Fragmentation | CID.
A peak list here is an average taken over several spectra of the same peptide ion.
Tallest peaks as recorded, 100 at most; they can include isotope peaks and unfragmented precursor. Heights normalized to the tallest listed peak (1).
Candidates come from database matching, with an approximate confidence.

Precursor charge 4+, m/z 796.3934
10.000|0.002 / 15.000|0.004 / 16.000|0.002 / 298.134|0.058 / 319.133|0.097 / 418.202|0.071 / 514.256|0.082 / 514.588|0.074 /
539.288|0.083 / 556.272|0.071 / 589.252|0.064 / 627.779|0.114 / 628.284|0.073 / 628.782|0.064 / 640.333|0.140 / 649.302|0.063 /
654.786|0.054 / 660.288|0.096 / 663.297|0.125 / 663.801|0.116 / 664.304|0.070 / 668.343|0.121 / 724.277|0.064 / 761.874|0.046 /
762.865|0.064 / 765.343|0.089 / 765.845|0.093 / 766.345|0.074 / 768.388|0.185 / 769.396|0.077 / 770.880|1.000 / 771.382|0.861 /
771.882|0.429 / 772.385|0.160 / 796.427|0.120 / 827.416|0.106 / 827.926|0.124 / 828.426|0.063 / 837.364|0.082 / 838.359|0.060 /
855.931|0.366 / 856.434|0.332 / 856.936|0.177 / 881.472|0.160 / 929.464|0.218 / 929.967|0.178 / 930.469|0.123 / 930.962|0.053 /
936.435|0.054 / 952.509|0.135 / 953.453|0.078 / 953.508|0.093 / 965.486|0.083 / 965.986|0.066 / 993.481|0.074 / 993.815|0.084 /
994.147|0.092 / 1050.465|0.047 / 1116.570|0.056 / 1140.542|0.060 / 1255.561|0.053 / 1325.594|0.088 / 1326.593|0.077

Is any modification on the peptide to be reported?
No modification to report.

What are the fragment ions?
y5	539.29
y6 +T	640.33
y7 +Q	768.39
y8 +I	881.47
y9 +A	952.51
y14 2+	770.88
y14 3+	514.26
y15 2+ +L	827.42
y16 2+ +G	855.93
y17 2+ +F	929.46
y27 3+	993.48
b3 +GFN	319.13
b4 +V	418.20
b6 +LH	668.34
b9 +PMG	953.45
b11 2+ +WD	627.78
b12 +A	1325.59
b12 2+	663.30
b14 2+ +FG	765.34
y14-H2O 2+	761.87
b9-NH3	936.44
b12-NH3 2+	654.79
int PAE	298.13
int PAEQY	589.25
int PAEQYA	660.29
y14 3+ 13C	514.59
b11 2+ 13C	628.28
b11 2+ 13C2	628.78
b12 2+ 13C	663.80
b12 2+ 13C2	664.30
b14 2+ 13C	765.85
b14 2+ 13C2	766.35
y7 13C	769.40
y14 2+ 13C	771.38
y14 2+ 13C2	771.88
y14 2+ 13C3	772.39
y15 2+ 13C	827.93
y15 2+ 13C2	828.43
y16 2+ 13C	856.43
y16 2+ 13C2	856.94
y17 2+ 13C	929.97
y17 2+ 13C2	930.47
y17 2+ 13C3	930.96
y9 13C	953.51
y27 3+ 13C	993.82
y27 3+ 13C2	994.15
b12 13C	1326.59

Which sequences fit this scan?
  GFNVLHPMGWDAFGLPAEQYAIQTGTHPK - 99%

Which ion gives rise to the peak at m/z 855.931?
m/z 855.931 is identified as y16 2+, representing the last 16 residues (GLPAEQYAIQTGTHPK), charge 2+.

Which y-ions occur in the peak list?
y5, y6, y7, y8, y9, y14, y15, y16, y17 and y27.

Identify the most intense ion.
Ion: y14 2+. m/z: 770.880. Corresponds to the last 14 residues (PAEQYAIQTGTHPK), charge 2+.